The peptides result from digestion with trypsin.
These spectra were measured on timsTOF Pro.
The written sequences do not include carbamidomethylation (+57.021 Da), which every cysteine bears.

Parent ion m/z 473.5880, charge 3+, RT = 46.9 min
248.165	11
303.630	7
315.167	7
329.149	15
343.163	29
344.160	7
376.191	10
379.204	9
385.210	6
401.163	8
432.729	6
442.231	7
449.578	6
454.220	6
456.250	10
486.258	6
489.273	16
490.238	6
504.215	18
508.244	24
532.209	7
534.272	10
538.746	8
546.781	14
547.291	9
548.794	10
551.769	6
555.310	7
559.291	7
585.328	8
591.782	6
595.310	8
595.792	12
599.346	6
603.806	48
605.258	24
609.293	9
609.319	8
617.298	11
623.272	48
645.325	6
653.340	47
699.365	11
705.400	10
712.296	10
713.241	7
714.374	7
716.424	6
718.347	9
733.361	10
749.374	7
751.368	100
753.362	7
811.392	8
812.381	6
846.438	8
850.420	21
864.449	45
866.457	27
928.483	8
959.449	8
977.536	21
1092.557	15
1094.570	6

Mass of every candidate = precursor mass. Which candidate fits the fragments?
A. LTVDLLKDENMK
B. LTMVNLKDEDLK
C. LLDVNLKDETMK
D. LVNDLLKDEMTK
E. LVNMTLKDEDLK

Select D (LVNDLLKDEMTK).

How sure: 0.99
Marked peaks:
| m/z | ion |
|---|---|
| 248.165 | y2 |
| 303.630 | y5-NH3++ |
| 343.163 | int NDL |
| 376.191 | y6++ |
| 379.204 | y3 |
| 432.729 | y7++ |
| 442.231 | b4 |
| 456.250 | int NDLL |
| 486.258 | int LKDE |
| 489.273 | y8++ |
| 490.238 | y4-H2O |
| 504.215 | int KDEM |
| 508.244 | y4 |
| 546.781 | y9++ |
| 555.310 | b5 |
| 603.806 | y10++ |
| 605.258 | y5-H2O |
| 623.272 | y5 |
| 653.340 | y11++ |
| 733.361 | y6-H2O |
| 751.368 | y6 |
| 846.438 | y7-H2O |
| 864.449 | y7 |
| 977.536 | y8 |
| 1092.557 | y9 |